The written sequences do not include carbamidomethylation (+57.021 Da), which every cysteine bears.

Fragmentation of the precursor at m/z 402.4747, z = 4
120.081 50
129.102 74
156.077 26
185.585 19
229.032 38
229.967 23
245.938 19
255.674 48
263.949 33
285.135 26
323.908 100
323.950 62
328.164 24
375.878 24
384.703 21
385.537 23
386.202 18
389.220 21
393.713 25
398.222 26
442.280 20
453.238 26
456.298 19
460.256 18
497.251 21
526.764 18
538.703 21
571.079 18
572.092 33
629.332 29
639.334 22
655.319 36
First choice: KKQGIFHIHEVRD
Estimated confidence: firm, 99%
Molecular formula: C72H115N23O19 | Monoisotopic mass: 1605.8740 Da | Precursor error: -2.6 ppm | Bonds covered: 7 of 12 | Species: Homo sapiens | Measured neutral mass: 1605.870 Da | Order not shown by the fragments: Q3-G4, H9-E10, V11-D13
Matched peaks:
| m/z | ion |
|---|---|
| 120.081 | imm F |
| 129.102 | b2^2 |
| 328.164 | y5^2 |
| 384.703 | y6^2 |
| 389.220 | y3 |
| 398.222 | p-NH3^4 |
| 442.280 | b4 |
| 453.238 | y7^2 |
| 526.764 | y8^2 |
| 655.319 | y5 |

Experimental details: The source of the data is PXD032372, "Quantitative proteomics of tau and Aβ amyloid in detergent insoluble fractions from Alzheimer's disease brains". organism=Homo sapiens. Sample details: material: frontal cortex; clinical group: Alzheimer's disease. Digested with Lys-N. The instrument was Orbitrap Eclipse, and the fragmentation method was HCD.